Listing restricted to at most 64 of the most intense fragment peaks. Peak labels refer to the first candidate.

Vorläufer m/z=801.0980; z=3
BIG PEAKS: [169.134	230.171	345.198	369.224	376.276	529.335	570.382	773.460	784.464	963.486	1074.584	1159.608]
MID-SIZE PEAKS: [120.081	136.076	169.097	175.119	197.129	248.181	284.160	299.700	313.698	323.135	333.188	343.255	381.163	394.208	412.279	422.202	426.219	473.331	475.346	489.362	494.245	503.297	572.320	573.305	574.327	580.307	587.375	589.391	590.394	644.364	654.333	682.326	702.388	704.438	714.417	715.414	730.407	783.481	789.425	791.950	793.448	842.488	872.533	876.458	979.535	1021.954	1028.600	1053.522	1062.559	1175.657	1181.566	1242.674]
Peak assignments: y1+ (175.119), y3+ (333.188), y5+ (503.297), y6+ (574.327), y7+ (702.388), y8+ (789.425), y9+ (876.458), y10+ (963.486), y11+ (1062.559), y12+ (1159.608), y12++ (580.307), b1+ (343.255), b2+ (529.335), b4+ (773.460), b5+ (872.533), b7+ (1074.584), b9+ (1242.674), int(PVS) (284.160), imm. F (120.081), whole tag (230.171)
Candidate: [+229.1629]-LWPFVSDPAPVSSSQAAVSAR
Assignment confidence: confident, 99%
Mass error: +3.4 ppm; Cleavages seen: 15 of 20; Observed mass: 2400.272 Da

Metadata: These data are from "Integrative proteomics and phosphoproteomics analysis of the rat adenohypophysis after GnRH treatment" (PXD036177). The origin of the sample is Rattus norvegicus. Experimental condition: material: adenohypophysis; multiplexed conditions: negative control and GnRH (gonadorelin) treated. Protein cleavage by trypsin. MS2 spectra: HCD, acquired on Q Exactive HF.